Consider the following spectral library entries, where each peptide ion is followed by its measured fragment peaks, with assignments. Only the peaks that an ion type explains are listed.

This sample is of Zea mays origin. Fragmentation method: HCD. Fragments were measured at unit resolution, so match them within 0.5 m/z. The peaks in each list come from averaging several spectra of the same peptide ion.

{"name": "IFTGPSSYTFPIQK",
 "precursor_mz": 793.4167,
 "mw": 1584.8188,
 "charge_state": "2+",
 "productMz": [136.0, 147.1, 233.2, 257.2, 258.2, 261.2, 275.2, 485.4, 486.4, 575.4, 584.6, 632.5, 654.6, 733.5, 734.6, 784.7, 896.6, 897.6, 983.6, 984.6, 1070.6, 1167.7, 1168.7, 1224.7, 1225.7, 1325.8, 1326.8],
 "rel": [10, 14, 61, 12, 18, 34, 18, 100, 20, 9, 30, 26, 13, 27, 9, 10, 28, 10, 30, 9, 15, 35, 15, 33, 17, 29, 16],
 "ann": ["imm. Y", "y(1)", "a(2)", "y(2)-H2O", "y(2)-NH3", "b(2)", "y(2)", "y(4)", "y(4) isotope", "a(6)", "y(10)(2+)", "y(5)", "y(12)-H2O(2+)", "y(6)", "y(6) isotope", "parent-H2O(2+)", "y(7)", "y(7) isotope", "y(8)", "y(8) isotope", "y(9)", "y(10)", "y(10) isotope", "y(11)", "y(11) isotope", "y(12)", "y(12) isotope"]}
Estimated confidence: 99%

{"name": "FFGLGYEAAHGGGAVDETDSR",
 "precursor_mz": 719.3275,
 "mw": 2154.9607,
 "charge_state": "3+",
 "productMz": [136.1, 175.2, 262.2, 267.2, 295.2, 352.2, 353.2, 437.4, 478.4, 601.0, 607.4, 636.5, 671.7, 722.5, 727.6, 736.6, 818.1, 821.4, 846.6, 903.3, 931.7, 949.5, 1005.2, 1006.5, 1007.7, 1063.5, 1064.6, 1200.6, 1201.6, 1271.6, 1342.7],
 "rel": [40, 15, 86, 100, 37, 51, 12, 13, 15, 58, 33, 15, 36, 16, 13, 14, 21, 12, 67, 13, 89, 13, 20, 31, 17, 100, 32, 48, 23, 18, 12],
 "ann": ["imm. Y", "y(1)", "y(2)", "a(2)", "b(2)", "b(3)", "b(3) isotope", "a(4)", "y(4)", "y(12)(2+)", "y(5)", "y(13)(2+)", "y(14)(2+)", "y(6)", "y(15)-H2O(2+)", "y(15)(2+)", "y(16)(2+)", "y(7)", "y(17)(2+)", "y(18)(2+)", "y(19)(2+)", "y(9)", "y(20)(2+)", "y(10)", "y(10) isotope", "y(11)", "y(11) isotope", "y(12)", "y(12) isotope", "y(13)", "y(14)"]}
Estimated confidence: 99%

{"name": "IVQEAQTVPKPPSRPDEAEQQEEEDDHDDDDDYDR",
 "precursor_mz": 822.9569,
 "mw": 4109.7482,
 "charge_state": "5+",
 "productMz": [175.2, 185.1, 213.2, 453.3, 523.3, 568.4, 583.5, 640.9, 683.4, 763.0, 798.4, 913.4, 974.5, 1006.8, 1028.5, 1029.4, 1081.9, 1165.5, 1184.7, 1509.5],
 "rel": [16, 46, 14, 19, 14, 11, 12, 15, 11, 8, 9, 11, 11, 90, 15, 11, 100, 13, 8, 13],
 "ann": ["y(1)", "a(2)", "b(2)", "y(3)", "b(5)-H2O", "y(4)", "y(9)(2+)", "y(10)(2+)", "y(5)", "y(12)(2+)", "y(6)", "y(7)", "y(24)(3+)", "y(25)(3+)", "y(8)", "y(8) isotope", "y(27)(3+)", "y(9)", "y(19)(2+)", "y(25)(2+)"]}
Estimated confidence: 99%